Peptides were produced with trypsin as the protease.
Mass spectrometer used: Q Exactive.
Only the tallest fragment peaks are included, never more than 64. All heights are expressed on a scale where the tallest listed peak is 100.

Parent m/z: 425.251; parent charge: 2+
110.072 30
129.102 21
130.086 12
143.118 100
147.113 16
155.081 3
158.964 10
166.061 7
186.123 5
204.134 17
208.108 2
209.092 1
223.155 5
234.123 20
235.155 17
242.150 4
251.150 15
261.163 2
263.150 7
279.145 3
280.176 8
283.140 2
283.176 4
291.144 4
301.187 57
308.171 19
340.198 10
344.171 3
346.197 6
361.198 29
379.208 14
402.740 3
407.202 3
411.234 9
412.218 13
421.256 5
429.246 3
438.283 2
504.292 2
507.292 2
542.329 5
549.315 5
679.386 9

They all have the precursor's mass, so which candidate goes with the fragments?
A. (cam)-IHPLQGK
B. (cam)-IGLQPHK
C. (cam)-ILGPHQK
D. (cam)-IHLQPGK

D ((cam)-IHLQPGK).

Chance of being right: 90%
Marked peaks:
mz,ion
147.113,y1+ +K
204.134,y2+ +G
301.187,y3+ +P
429.246,y4+ +Q
542.329,y5+ +L
679.386,y6+ +H
340.198,y6++
308.171,b2+ +(cam)-IH
421.256,b3+ +L
549.315,b4+ +Q
129.102,y1-H2O+
130.086,y1-NH3+
186.123,y2-H2O+
283.176,y3-H2O+
411.234,y4-H2O+
412.218,y4-NH3+
143.118,a1+
280.176,a2+
155.081,PG internal
223.155,HL-CO internal
242.150,LQ internal
251.150,HL internal
283.140,QPG internal
379.208,HLQ internal
110.072,imm. H